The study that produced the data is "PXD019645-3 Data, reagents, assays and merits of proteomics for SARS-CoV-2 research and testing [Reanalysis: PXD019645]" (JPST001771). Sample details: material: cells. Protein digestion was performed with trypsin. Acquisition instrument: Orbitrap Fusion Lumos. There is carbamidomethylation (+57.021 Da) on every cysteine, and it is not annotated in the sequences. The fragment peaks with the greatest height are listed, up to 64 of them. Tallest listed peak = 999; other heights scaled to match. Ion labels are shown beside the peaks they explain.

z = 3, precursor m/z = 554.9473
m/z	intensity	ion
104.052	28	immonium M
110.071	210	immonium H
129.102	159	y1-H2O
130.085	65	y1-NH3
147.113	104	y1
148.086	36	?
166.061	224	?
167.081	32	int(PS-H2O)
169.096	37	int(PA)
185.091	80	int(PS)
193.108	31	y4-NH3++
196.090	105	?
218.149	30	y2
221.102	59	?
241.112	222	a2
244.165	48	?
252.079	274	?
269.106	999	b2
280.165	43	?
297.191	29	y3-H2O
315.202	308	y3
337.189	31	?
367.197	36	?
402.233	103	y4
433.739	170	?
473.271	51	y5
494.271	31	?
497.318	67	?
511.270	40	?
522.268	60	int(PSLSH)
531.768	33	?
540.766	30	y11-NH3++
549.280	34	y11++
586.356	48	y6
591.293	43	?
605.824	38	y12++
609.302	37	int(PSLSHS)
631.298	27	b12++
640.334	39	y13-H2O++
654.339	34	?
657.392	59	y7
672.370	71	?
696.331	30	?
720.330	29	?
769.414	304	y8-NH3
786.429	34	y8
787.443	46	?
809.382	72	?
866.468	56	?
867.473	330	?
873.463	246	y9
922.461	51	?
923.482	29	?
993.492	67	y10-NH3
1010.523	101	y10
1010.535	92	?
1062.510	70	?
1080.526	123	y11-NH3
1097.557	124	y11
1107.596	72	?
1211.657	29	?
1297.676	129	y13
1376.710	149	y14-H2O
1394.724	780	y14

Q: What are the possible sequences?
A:
- MHPSLSHSEALASPAK - 0.99

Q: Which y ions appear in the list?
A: y1, y2, y3, y4, y5, y6, y7, y8, y9, y10, y11, y12, y13 and y14.